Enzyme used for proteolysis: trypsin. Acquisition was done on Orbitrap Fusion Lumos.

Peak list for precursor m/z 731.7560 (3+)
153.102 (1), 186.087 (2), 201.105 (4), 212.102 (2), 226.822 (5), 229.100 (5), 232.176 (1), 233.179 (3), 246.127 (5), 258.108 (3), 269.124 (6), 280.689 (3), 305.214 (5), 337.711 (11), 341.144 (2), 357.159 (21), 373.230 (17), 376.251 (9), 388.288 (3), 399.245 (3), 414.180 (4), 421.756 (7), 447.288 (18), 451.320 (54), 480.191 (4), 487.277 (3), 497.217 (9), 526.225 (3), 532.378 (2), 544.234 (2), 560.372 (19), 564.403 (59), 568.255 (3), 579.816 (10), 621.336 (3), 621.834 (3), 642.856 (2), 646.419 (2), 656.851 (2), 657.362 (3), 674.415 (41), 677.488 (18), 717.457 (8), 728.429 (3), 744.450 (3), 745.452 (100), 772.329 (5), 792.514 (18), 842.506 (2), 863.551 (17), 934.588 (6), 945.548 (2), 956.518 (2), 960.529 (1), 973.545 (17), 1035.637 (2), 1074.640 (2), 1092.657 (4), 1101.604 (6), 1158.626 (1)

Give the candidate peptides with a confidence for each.
[+304.2071]-AAINAPMQGTAADIIK[+304.2071] 0.99

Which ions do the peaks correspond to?
  186.087 int. NA
  201.105 int. PM-28
  229.100 int. PM
  258.108 int. AAD
  305.214 whole tag
  357.159 int. PMQ
  376.251 b_1
  414.180 int. NAPM
  447.288 b_2
  451.320 y_1
  532.378 a_3
  560.372 b_3
  564.403 y_2
  646.419 a_4
  674.415 b_4
  677.488 y_3
  717.457 a_5
  728.429 b_5-17
  745.452 b_5
  792.514 y_4
  842.506 b_6
  863.551 y_5
  934.588 y_6
  945.548 a_7
  956.518 b_7-17
  973.545 b_7
  1035.637 y_7
  1074.640 y_8-18
  1092.657 y_8
  1101.604 b_8
  1158.626 b_9

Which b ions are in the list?
b1, b2, b3, b4, b5, b6, b7, b8 and b9.

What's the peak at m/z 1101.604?
You are looking at b_8 at m/z 1101.604, which corresponds to the first 8 residues (AAINAPMQ), charge 1+.

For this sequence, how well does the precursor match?
With a calculated m/z of 731.7567, the error comes to -1.0 ppm.